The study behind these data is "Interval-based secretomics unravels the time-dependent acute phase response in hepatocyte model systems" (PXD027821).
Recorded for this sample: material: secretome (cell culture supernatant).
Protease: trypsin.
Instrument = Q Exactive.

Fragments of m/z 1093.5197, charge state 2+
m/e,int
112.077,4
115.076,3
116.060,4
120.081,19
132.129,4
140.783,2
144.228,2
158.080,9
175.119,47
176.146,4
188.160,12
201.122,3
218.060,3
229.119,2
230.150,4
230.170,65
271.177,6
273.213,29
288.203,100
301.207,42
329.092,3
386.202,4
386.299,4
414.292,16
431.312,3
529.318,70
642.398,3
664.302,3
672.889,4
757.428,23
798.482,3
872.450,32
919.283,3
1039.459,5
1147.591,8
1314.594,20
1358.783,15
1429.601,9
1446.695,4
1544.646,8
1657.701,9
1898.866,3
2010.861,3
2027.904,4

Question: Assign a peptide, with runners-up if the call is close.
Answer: [TMT6plex]-ALDLDDFQGSFC[Carbamidomethyl]GQDLR, probability 99%

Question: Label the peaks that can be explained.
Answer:
120.081,imm F
175.119,y1
201.122,internal LD-CO
218.060,internal C[Carbamidomethyl]G
229.119,internal LD
230.170,cleaved tag
271.177,y2-NH3
273.213,a1
288.203,y2
301.207,b1
386.202,y3-NH3
386.299,a2
414.292,b2
529.318,b3
642.398,b4
757.428,b5
872.450,b6
1039.459,y9
1147.591,b8
1314.594,y11
1429.601,y12
1544.646,y13
1657.701,y14
1898.866,b15

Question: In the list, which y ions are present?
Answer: y1, y2, y9, y11, y12, y13 and y14.

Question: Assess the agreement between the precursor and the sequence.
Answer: Referenced to the computed m/z of 1093.5229, the error is -2.9 ppm.